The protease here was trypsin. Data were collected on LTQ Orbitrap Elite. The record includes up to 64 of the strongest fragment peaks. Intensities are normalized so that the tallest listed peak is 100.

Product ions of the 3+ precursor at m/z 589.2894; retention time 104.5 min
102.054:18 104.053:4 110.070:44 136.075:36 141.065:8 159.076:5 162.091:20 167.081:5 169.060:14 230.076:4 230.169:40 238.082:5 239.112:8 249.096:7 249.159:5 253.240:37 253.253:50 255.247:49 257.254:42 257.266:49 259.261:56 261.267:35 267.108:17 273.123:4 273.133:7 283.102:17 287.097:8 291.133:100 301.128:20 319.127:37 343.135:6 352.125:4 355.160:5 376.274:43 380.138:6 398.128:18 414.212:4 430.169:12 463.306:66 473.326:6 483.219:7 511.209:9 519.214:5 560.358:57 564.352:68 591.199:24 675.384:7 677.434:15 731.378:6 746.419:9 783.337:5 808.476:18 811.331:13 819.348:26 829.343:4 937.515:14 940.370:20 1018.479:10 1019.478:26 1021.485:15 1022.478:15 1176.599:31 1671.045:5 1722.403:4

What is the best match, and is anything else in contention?
#1 EGNDLYHEMITSK[+229.1629]: firm, 99%

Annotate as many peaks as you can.
y(1) (376.274), y(2) (463.306), y(3) (564.352), y(4) (677.434), y(5) (808.476), y(6) (937.515), b(7) (829.343), b(2)-18 (169.060), b(3)-18 (283.102), b(4)-18 (398.128), b(5)-18 (511.209), b(7)-18 (811.331), b(8)-18 (940.370), a(1) (102.054), a(2) (159.076), internal-GND (287.097), internal-LYH (414.212), internal-YHE (430.169), imm M (104.053), imm H (110.070), imm Y (136.075), tag ion (230.169)

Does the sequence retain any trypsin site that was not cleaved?
No, none.

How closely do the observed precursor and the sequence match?
The error is -5.2 ppm relative to the theoretical m/z of 589.2925.

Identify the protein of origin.
ATP synthase subunit beta (MGAL_10B034457, A0A8B6H7T7), residues 268 to 280.